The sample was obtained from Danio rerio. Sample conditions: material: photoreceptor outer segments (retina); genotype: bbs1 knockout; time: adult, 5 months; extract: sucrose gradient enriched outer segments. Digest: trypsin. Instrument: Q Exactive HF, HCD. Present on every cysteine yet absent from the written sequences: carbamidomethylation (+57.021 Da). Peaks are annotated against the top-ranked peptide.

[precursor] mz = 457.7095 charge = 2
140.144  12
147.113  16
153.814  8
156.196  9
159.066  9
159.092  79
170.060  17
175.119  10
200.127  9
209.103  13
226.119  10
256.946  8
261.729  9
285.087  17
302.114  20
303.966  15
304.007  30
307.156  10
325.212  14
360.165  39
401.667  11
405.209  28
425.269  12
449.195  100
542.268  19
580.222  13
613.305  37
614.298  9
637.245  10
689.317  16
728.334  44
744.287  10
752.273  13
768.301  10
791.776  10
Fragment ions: y1+ at 147.113, y4+ at 405.209, y5+ at 542.268, y6+ at 613.305, y6++ at 307.156, y7+ at 728.334, b2+ at 302.114, b7+ at 768.301, precursor-NH3++ at 449.195, int AH at 209.103, imm(W) at 159.092
Possible peptides:
  WDAHSGNK: secure, 99%
Mods: none; Calculated monoisotopic mass: 913.4042 Da; Matched intensity: 54%; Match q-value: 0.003; Protein: Guanine nucleotide-binding protein G(I)/G(S)/G(T) subunit beta-3b isoform X1 (gnb3b, A0AC58HXX6); Location: 82-89; Residues the ladder does not order: S5-N7